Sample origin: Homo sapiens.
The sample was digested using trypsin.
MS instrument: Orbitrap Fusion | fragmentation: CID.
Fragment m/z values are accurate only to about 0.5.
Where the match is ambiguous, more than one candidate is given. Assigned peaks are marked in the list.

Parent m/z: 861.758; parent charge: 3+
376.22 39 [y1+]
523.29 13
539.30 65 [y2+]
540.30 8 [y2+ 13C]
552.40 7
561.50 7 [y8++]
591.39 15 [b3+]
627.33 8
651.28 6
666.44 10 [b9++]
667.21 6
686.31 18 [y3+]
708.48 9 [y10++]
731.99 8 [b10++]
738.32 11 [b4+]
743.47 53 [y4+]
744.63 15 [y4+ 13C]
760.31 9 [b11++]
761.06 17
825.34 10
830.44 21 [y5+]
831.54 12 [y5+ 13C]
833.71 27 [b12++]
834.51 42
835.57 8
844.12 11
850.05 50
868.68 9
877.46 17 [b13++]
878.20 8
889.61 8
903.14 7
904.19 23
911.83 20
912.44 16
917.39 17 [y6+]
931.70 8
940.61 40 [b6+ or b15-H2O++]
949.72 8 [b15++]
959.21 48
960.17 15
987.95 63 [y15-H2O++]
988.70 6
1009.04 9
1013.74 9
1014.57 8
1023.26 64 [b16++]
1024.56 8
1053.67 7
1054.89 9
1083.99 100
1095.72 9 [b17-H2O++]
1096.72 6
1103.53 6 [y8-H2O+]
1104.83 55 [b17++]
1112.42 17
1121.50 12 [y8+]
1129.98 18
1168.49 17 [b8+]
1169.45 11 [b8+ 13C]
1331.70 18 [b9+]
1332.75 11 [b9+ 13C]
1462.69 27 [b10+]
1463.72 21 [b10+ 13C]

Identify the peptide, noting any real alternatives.
[+229.1629]-TFIFSDLDYMGM[+15.9949]SSGFYK[+229.1629] (prob. 99%)

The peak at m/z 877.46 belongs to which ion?
That's b13++ at m/z 877.46, in other words the first 13 residues (TFIFSDLDYMGMS), charge 2+.

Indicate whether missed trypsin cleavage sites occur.
None were missed.

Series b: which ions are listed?
b3, b4, b8, b9, b10, b11, b12, b13, b15, b16 and b17.